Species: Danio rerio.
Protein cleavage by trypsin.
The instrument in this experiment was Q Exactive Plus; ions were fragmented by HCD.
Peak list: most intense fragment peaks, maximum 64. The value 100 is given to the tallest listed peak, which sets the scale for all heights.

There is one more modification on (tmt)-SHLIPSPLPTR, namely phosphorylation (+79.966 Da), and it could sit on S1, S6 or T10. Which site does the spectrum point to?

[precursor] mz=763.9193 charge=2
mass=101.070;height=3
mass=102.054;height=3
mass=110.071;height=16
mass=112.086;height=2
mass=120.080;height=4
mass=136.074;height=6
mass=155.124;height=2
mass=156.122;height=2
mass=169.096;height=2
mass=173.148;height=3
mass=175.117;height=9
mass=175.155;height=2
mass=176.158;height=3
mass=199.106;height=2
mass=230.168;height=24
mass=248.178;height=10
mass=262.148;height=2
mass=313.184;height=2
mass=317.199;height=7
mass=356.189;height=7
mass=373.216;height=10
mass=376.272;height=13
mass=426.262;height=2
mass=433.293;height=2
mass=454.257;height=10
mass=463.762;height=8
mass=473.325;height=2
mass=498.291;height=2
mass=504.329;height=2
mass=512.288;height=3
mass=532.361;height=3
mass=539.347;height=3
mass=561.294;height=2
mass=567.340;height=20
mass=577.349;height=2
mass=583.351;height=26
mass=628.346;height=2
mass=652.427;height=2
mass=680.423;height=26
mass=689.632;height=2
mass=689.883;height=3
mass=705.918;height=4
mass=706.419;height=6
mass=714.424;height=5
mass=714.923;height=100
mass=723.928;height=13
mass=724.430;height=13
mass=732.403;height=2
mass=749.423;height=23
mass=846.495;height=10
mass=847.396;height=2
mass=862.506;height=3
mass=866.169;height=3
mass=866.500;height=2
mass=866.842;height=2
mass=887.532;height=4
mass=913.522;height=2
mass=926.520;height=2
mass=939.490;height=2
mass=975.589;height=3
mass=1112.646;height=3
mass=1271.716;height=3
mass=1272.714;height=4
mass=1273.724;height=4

Assigned site S6: (tmt)-SHLIPS(ph)PLPTR. The observation of y3 at 373.216 and y5 at 583.351 is consistent with S6 and inconsistent with T10. Checked against b2 at 454.257, b3 at 567.340 and b4 at 680.423: S6 fits, no fit for S1.

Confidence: 99%
Peaks accounted for: [(175.117, "y1 +R"), (373.216, "y3 +PT"), (583.351, "y5 +PL"), (847.396, "y7 +PS(ph)"), (317.199, "b1 +(tmt)-S"), (454.257, "b2 +H"), (567.340, "b3 +L"), (680.423, "b4 +I"), (356.189, "y3-NH3"), (749.423, "y7-H3PO4"), (862.506, "y8-H3PO4"), (975.589, "y9-H3PO4"), (1112.646, "y10-H3PO4"), (846.495, "b6-H3PO4"), (577.349, "b9-H3PO4²⁺"), (426.262, "a2"), (539.347, "a3"), (652.427, "a4"), (714.923, "p-H3PO4²⁺"), (199.106, "internal-PT"), (110.071, "Imm-H"), (112.086, "Imm-R-NH3"), (230.168, "tag ion")]